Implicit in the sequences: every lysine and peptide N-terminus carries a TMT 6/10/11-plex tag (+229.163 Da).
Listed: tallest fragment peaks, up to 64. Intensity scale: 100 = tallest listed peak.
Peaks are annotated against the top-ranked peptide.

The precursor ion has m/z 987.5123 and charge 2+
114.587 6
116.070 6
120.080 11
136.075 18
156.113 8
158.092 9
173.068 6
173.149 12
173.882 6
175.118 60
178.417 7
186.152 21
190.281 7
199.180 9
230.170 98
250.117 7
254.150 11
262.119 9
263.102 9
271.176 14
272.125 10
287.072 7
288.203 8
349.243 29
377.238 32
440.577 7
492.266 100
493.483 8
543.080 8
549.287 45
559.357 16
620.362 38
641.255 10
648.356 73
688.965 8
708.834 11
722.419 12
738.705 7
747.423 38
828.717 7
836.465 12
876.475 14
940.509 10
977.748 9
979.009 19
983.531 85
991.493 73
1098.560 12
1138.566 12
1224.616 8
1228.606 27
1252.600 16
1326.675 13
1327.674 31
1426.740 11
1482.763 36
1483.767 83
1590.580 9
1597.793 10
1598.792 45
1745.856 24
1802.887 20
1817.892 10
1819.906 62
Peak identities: 175.118 -> y1 +R; 288.203 -> y2 +L; 559.357 -> y5 +GTL; 722.419 -> y6 +Y; 836.465 -> y7 +N; 983.531 -> y8 +F; 1098.560 -> y9 +D; 1326.675 -> y11 +VE; 1482.763 -> y13 +GV; 1597.793 -> y14 +D; 377.238 -> b1 +F; 492.266 -> b2 +D; 549.287 -> b3 +G; 648.356 -> b4 +V; 747.423 -> b5 +V; 876.475 -> b6 +E; 991.493 -> b7 +D; 1138.566 -> b8 +F; 1252.600 -> b9 +N; 158.092 -> y1-NH3; 271.176 -> y2-NH3; 349.243 -> a1; 620.362 -> a4; 1224.616 -> a9; 262.119 -> FN internal; 263.102 -> DF internal; 272.125 -> DGV internal; 120.080 -> imm F; 136.075 -> imm Y; 230.170 -> whole tag
Rank 1: FDGVVEDFNYGTLLR, probability 0.99
Chemical formula: C88[13C]4H137N20[15N]O27
Cleavages seen: 12 of 14
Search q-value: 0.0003
Order taken from the database: G11-L13

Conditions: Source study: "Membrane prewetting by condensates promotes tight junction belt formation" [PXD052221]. The biological source of the sample is Canis lupus familiaris. Experimental condition: strain: MDCK-II. The digest was prepared with trypsin. The instrument in this experiment was Orbitrap Fusion Lumos.